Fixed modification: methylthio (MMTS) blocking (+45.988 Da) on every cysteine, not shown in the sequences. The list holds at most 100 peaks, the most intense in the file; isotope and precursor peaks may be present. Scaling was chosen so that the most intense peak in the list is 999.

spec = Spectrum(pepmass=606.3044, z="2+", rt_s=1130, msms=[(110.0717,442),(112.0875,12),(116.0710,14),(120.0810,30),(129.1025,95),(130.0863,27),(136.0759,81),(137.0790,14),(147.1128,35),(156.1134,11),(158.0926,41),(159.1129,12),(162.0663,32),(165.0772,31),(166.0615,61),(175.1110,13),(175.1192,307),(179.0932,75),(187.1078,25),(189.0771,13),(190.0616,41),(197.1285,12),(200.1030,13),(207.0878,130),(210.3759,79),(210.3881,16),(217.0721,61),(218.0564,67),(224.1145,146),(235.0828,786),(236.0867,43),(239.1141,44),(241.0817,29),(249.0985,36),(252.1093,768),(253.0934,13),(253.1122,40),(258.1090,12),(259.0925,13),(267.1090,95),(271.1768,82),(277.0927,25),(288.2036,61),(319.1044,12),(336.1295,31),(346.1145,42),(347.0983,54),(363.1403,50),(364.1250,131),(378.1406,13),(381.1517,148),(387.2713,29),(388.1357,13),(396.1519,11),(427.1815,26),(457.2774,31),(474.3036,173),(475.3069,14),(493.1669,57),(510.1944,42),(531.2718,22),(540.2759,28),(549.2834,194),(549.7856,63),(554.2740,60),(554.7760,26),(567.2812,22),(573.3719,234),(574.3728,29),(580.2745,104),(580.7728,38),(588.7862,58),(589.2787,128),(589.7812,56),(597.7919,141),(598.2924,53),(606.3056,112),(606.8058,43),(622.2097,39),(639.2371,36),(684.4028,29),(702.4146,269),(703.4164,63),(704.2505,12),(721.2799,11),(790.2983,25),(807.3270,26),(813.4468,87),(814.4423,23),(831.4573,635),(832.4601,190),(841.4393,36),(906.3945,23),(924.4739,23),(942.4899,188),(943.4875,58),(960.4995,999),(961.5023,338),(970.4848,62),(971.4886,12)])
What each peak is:
- 960.4995: y8
- 235.0828: b2-NH3
- 252.1093: b2
- 831.4573: y7
- 110.0717: imm H
- 961.5023: y8 isotope
- 175.1192: y1
- 702.4146: y6
- 573.3719: y5
- 549.2834: y9²⁺
- 832.4601: y7 isotope
- 942.4899: y8-H2O
- 474.3036: y4
- 381.1517: b3
- 224.1145: a2
- 597.7919: precursor-NH3²⁺
- 364.1250: b3-NH3
- 606.3056: precursor²⁺
- 267.1090: internal-HE
- 813.4468: y7-H2O
- 271.1768: y2-NH3
- 549.7856: y9²⁺ isotope
- 703.4164: y6 isotope
- 288.2036: y2
- 943.4875: y8-H2O isotope
- 493.1669: b4-NH3
- 598.2924: precursor-NH3²⁺ isotope
- 363.1403: b3-H2O
- 239.1141: internal-HE-CO
- 236.0867: b2-NH3 isotope
- 606.8058: precursor²⁺ isotope
- 510.1944: b4
- 158.0926: y1-NH3
- 253.1122: b2 isotope
- 622.2097: b5-NH3
- 639.2371: b5
- 249.0985: internal-HE-H2O
- 457.2774: y4-NH3
- 387.2713: y3
- 574.3728: y5 isotope
- 241.0817: internal-EE-H2O
- 684.4028: y6-H2O
- 540.2759: y9-H2O²⁺
- 807.3270: b7-H2O
- 187.1078: internal-VS
- 906.3945: b8-H2O
- 475.3069: y4 isotope
- 259.0925: internal-EE
- 378.1406: internal-HEE-H2O
- 388.1357: internal-EEE
- 112.0875: imm R-NH3
- 159.1129: internal-VS-CO
- 396.1519: internal-HEE
- 721.2799: b6-NH3
Possible identities:
* NHEEEVSVLR	high, 99%
Modifications: none; Molecular formula: C50H82N16O19; Theoretical neutral mass: 1210.5942 Da; Matched intensity: 80%; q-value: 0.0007; Organism: Homo sapiens

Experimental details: The study's record names Caenorhabditis elegans and Homo sapiens. Recorded for this sample: strain: HEK293; material: cells; genotype: HA::AdipoR2 stable expression; extract: anti-HA immunoprecipitate; method: Q Exactive HF, HCD. Digestion was done with trypsin. Peptides were fragmented with HCD.